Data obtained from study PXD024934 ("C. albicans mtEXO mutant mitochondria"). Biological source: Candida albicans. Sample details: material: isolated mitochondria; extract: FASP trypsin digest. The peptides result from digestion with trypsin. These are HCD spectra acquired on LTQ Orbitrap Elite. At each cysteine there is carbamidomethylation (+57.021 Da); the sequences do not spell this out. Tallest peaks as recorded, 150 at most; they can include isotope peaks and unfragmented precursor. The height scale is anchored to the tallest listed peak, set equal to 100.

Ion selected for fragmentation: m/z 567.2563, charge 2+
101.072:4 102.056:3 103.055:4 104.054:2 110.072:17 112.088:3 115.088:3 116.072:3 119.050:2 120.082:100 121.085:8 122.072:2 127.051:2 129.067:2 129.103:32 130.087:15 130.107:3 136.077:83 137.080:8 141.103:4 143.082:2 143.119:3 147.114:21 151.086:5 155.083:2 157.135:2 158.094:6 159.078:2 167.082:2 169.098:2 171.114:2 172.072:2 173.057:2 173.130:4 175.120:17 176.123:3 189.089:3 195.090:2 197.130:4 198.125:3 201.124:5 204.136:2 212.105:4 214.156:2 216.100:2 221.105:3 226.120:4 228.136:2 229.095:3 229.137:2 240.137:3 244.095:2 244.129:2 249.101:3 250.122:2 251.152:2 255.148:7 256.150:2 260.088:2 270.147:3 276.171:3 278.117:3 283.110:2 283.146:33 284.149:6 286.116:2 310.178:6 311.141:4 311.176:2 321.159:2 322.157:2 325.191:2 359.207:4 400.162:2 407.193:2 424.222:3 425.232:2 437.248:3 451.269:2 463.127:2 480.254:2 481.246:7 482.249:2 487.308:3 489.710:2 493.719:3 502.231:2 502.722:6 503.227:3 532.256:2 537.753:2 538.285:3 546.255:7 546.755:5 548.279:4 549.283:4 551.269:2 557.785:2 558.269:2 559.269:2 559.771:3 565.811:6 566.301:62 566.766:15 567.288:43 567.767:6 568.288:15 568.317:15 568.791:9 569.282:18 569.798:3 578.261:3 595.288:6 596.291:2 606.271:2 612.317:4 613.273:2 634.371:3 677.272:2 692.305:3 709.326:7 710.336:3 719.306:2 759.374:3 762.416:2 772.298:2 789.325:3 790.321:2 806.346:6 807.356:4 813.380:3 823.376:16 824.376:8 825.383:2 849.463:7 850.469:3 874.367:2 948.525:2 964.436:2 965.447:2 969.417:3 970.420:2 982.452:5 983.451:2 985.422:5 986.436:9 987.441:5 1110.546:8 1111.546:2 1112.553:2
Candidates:
  FYNNNGNYK | 0.99
PTMs: none; Elemental formula: C51H68N14O16; Precursor mass error: +3.8 ppm; Intensity explained: 46%; Bonds covered: 8 of 8; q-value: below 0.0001; Taxon: Candida albicans; Precursor neutral mass: 1132.498 Da; Residues the ladder does not order: none
Peaks accounted for: imm. F = 120.082, imm. Y = 136.077, a2 = 283.146, y1-18 = 129.103, y1 = 147.114, y7 = 823.376, y1-17 = 130.087, y8 = 986.436, imm. F iso1 = 121.085, y7 iso1 = 824.376, imm. Y iso1 = 137.080, y6 = 709.326, y4 = 481.246, y2 = 310.178, y7-17 = 806.346, a2 iso1 = 284.149, y5 = 595.288, y8 iso1 = 987.441, b2 = 311.141, y7-17 iso1 = 807.356, y8^2 = 493.719, y6 iso1 = 710.336, y3 = 424.222, internal-NN = 229.095, y6-17 = 692.305, internal-YN = 278.117, y8-17 = 969.417, y1-18 iso1 = 130.107, y5-17 = 578.261, internal-YN-28 = 250.122, internal-NNNG = 400.162, y7 iso2 = 825.383, internal-NNG = 286.116, internal-NG = 172.072, y8-17 iso1 = 970.420, y4 iso1 = 482.249, y5 iso1 = 596.291, y3-17 = 407.193